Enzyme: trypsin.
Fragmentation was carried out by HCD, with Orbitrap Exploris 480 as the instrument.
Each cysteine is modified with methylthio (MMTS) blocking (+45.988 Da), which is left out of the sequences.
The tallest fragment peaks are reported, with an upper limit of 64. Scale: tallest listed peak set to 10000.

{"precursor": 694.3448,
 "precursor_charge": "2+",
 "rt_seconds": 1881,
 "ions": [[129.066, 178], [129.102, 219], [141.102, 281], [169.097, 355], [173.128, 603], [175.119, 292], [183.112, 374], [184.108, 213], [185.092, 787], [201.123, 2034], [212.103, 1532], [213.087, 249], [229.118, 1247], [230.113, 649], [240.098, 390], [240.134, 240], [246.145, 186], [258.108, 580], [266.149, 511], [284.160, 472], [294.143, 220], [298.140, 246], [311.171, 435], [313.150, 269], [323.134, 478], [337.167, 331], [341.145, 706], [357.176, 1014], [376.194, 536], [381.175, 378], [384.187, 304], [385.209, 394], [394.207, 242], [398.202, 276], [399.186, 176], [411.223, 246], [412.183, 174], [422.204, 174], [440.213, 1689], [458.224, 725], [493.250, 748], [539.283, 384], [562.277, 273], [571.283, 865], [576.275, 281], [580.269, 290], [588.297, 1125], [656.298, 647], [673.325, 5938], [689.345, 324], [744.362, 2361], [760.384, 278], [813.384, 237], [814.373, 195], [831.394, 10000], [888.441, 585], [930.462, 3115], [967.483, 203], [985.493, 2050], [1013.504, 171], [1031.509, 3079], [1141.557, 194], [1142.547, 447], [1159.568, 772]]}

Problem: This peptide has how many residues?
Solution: It contains 13 residues.

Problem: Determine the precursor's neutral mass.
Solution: Neutral mass = 2 × (m/z − 1.00728) = 1386.675 Da.

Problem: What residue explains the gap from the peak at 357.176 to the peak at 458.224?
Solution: For a gap of 101.048, the match is threonine (T), with residue mass 101.048.

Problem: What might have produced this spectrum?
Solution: VEQTVSAPAENSR - 0.99

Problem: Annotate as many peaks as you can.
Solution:
m/z 175.119: y1
m/z 376.194: y3
m/z 576.275: y5
m/z 673.325: y6
m/z 337.167: y6++
m/z 744.362: y7
m/z 831.394: y8
m/z 930.462: y9
m/z 1031.509: y10
m/z 1159.568: y11
m/z 229.118: b2
m/z 357.176: b3
m/z 458.224: b4
m/z 656.298: y6-NH3
m/z 813.384: y8-H2O
m/z 814.373: y8-NH3
m/z 1013.504: y10-H2O
m/z 1141.557: y11-H2O
m/z 1142.547: y11-NH3
m/z 571.283: y11-H2O++
m/z 440.213: b4-H2O
m/z 539.283: b5-H2O
m/z 201.123: a2
m/z 141.102: AP-CO internal
m/z 169.097: AP internal
m/z 212.103: QT-H2O internal
m/z 230.113: QT internal
m/z 240.098: EQ-H2O internal
m/z 240.134: APA internal
m/z 258.108: EQ internal
m/z 298.140: PAE internal
m/z 412.183: PAEN internal